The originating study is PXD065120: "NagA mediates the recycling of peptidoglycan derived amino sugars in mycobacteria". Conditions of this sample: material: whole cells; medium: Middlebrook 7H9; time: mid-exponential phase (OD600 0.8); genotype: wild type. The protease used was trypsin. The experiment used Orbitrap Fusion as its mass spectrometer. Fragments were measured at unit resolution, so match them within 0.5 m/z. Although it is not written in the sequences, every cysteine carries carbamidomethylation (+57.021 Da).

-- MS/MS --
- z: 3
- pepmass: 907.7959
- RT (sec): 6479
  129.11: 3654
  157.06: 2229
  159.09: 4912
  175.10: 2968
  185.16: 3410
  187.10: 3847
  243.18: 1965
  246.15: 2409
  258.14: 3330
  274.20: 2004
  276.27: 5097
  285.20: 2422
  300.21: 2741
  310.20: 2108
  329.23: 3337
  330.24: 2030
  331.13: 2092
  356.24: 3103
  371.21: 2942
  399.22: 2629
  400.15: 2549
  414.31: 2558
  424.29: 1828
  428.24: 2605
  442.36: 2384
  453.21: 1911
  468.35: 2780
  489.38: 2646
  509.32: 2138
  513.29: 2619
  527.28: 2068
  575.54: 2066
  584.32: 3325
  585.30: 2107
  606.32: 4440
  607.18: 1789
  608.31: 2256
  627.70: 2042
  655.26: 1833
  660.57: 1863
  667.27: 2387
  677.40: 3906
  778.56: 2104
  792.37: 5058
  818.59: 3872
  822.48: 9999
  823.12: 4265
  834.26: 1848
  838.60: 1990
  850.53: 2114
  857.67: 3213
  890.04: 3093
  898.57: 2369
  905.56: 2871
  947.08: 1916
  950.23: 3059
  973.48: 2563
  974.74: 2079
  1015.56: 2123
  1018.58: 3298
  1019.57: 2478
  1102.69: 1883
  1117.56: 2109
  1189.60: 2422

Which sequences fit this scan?
DAIAAAAAEFFPPTGSSVLLDAGTTTAR - 99%

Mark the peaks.
175.10 is y1, 246.15 is y2, 606.32 is y6, 677.40 is y7, 792.37 is y8, 905.56 is y9, 1018.58 is y10, 1117.56 is y11, 822.48 is y17++, 187.10 is b2, 300.21 is b3, 371.21 is b4, 442.36 is b5, 513.29 is b6, 584.32 is b7, 655.26 is b8, 329.23 is y3-H2O, 424.29 is b5-H2O, 159.09 is a2, 607.18 is y6 iso1, 1019.57 is y10 iso1